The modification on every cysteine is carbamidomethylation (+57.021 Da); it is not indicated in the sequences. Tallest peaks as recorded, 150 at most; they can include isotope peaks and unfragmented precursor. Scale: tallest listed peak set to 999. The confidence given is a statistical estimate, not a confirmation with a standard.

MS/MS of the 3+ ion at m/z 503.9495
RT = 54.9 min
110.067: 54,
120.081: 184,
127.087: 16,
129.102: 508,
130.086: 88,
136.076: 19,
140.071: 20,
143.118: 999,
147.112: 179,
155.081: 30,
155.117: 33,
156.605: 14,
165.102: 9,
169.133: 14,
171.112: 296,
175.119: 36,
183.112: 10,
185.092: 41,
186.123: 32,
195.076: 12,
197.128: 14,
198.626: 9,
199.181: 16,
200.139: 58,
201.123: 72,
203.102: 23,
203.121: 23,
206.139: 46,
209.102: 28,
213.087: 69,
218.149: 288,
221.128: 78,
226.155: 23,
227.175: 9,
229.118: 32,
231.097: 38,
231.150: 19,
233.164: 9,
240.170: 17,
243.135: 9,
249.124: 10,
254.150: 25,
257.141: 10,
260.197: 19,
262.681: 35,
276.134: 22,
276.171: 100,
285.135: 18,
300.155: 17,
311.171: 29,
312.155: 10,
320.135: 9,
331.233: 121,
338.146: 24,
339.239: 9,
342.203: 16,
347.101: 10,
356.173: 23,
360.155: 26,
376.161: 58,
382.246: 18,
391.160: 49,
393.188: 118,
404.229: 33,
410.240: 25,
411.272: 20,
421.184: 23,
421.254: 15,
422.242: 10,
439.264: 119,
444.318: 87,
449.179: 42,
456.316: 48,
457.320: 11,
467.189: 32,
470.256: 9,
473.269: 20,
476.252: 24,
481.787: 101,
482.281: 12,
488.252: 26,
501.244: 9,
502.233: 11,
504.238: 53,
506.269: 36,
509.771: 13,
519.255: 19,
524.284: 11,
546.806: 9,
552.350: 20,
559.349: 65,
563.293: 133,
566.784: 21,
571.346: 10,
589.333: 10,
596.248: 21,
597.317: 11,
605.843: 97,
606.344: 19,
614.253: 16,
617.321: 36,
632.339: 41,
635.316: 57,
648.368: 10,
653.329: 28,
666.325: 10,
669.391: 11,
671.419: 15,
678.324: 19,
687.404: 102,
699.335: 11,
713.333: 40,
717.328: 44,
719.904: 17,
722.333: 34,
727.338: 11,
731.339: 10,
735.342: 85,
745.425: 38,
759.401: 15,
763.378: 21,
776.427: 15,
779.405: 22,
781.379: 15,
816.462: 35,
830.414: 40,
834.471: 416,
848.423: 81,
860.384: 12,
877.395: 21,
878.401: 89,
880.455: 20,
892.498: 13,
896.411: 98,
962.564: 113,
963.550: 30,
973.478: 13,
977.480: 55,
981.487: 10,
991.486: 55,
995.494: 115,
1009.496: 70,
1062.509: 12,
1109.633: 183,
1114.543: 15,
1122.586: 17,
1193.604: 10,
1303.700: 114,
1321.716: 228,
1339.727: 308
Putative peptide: AVETFKFQDIIAK (near certain, 99%)
Molecular formula: C71H112N16O20
Explained intensity: 62%
Backbone bonds with an ion: 12 of 12
Protein match: Spo76 protein (SPO76, Q9UVY6)
Protein positions: 489-501
Labelled peaks:
y1	147.112
y2	218.149
y3	331.233
y4	444.318
y5	559.349
y6	687.404
y7	834.471
y8	962.564
y8^2	481.787
y9	1109.633
y10^2	605.843
y10^3	404.229
y11	1339.727
y12^2	719.904
b2	171.112
b3	300.155
b8^2	476.252
y1-18	129.102
y1-17	130.086
y2-18	200.139
y2-17	201.123
y6-18	669.391
y7-18	816.462
y8-17^2	473.269
y9-17^2	546.806
y11-18	1321.716
a2	143.118
internal II-28	199.181
internal ET-28	203.102
internal ET-18	213.087
internal TF-28	221.128
internal II	227.175
internal VE	229.118
internal ET	231.097
internal TF	249.124
internal FQ	276.134
internal FK	276.171
internal DII	342.203
internal FQD	391.160
internal KFQD	519.255
internal TFKF	524.284
F immonium	120.081
y10^2 iso1	606.344

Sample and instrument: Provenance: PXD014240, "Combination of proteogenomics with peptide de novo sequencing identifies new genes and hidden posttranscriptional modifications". Sample species: Sordaria macrospora. Sample details: strain: R19027 (wild type); genotype: wild type; genome: PRJNA391581; material: mycelium; time: 7 days; medium: BMM liquid medium; method: trypsin digestion, pH 8. For digestion, trypsin was used.